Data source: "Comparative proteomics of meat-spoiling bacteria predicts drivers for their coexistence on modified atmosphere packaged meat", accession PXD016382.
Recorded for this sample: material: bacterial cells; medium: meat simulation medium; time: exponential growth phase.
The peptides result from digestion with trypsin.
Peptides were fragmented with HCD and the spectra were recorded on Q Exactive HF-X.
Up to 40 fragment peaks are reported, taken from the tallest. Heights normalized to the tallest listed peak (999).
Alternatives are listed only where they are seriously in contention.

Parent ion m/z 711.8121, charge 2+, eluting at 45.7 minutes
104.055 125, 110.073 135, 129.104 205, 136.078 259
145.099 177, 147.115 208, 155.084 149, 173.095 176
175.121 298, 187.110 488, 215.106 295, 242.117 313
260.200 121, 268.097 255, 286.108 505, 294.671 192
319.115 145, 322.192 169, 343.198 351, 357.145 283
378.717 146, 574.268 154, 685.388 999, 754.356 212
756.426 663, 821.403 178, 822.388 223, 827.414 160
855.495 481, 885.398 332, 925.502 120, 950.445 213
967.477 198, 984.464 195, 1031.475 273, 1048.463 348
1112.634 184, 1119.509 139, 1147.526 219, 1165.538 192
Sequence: DSTAYMM[Oxidation]TDMLK [possible]; else DSTAYMMTDM[Oxidation]LK [possible]
Positional isomers that this scan does not fully resolve.
Measured neutral mass: 1421.610 Da
Fragment ions, taking the likeliest candidate: y1 (147.115) | y2 (260.200) | y6 (754.356) | y7 (885.398) | y8 (1048.463) | y9 (1119.509) | y1-H2O (129.104) | y7-CH4SO (821.403) | y8-CH4SO (984.464) | b3-H2O (286.108) | b4-H2O (357.145) | imm M (104.055) | imm Y (136.078)